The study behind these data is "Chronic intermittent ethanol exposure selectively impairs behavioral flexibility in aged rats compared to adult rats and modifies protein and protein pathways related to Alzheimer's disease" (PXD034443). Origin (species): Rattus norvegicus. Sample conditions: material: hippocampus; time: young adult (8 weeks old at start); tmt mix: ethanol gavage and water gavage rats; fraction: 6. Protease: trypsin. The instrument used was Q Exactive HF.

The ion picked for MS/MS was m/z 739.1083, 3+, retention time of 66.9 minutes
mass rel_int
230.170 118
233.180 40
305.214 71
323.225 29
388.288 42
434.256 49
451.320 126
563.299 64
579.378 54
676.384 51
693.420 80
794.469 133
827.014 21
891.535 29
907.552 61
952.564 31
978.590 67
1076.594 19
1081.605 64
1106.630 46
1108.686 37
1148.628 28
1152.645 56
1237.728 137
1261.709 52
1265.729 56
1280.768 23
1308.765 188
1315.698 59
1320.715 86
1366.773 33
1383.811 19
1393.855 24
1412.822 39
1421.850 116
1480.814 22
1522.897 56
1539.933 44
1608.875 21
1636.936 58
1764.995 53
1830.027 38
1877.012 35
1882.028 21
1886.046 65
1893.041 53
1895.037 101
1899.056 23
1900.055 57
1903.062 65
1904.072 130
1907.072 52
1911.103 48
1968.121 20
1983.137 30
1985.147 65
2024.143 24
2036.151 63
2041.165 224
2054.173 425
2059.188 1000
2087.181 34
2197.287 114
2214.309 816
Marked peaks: y1 +K[TMTpro] at 451.320, y2 +Q at 579.378, y3 +N at 693.420, y4 +T at 794.469, y5 +L at 907.552, y6 +A at 978.590, y8 +K[TMTpro]E at 1539.933, y9^2+ +I at 827.014, y10^2+ +E at 891.535, b1 +[TMTpro]-E at 434.256, b2 +E at 563.299, b3 +I at 676.384, b4 +K[TMTpro] at 1108.686, b5 +E at 1237.728, b6 +A at 1308.765, b7 +L at 1421.850, b8 +T at 1522.897, b9 +N at 1636.936, b10 +Q at 1764.995, a6 at 1280.768, a7 at 1393.855, tag ion at 305.214
Proposed peptide: [TMTpro]-EEIK[TMTpro]EALTNQK[TMTpro] (prob. 99%)
Modified residues: a TMTpro tag on the N-terminus, a TMTpro tag on K4 and a TMTpro tag on K11
Molecular formula: C79[13C]21H170N18[15N]6O30
Theoretical neutral mass: 2214.3041 Da
Error: -0.5 ppm
Cleavages seen: 10 of 10
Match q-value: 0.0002
Neutral mass: 2214.303 Da